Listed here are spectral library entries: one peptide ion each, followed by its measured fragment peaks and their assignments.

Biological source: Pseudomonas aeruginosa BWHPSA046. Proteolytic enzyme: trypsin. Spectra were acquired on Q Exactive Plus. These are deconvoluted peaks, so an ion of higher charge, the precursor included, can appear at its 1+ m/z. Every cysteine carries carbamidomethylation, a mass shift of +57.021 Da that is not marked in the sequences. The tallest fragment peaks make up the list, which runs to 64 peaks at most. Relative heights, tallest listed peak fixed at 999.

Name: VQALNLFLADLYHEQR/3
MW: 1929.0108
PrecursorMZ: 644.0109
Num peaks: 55
136.076 21 immonium Y
155.081 11
157.133 29 int. AL-CO
172.107 12 int. QA-CO
175.120 23 y_1
183.113 16
185.128 31 int. AL
194.081 33
200.103 20 int. QA
200.139 63 a_2
211.108 85 b_2-NH3
228.134 278 b_2
233.129 12
233.165 30 int. LF-CO
261.159 25 int. LF
279.134 999
282.146 11 b_3-NH3
299.171 243 b_3
303.177 67 y_2
313.187 14 int. QAL
332.197 14 int. FLA
339.203 132
341.219 26 int. LNL
367.196 26
375.202 58 int. NLF
384.261 30 a_4
410.204 15
412.255 50 b_4
423.219 14 y_6^2
432.220 50 y_3
446.238 12
471.262 13
480.730 10 y_7^2
488.286 17 int. LNLF
509.270 13 b_5-NH3
514.302 23
523.287 49
542.296 21
559.323 42
569.279 116 y_4
672.404 18
732.341 133 y_5
765.369 16
845.426 150 y_6
960.452 190 y_7
1031.490 427 y_8
1041.480 12
1144.573 412 y_9
1291.643 383 y_10
1404.728 83 y_11
1502.763 10
1518.767 100 y_12
1631.852 32 y_13
1702.889 67 y_14
1812.934 67 y_15-H2O
Match confidence: very strong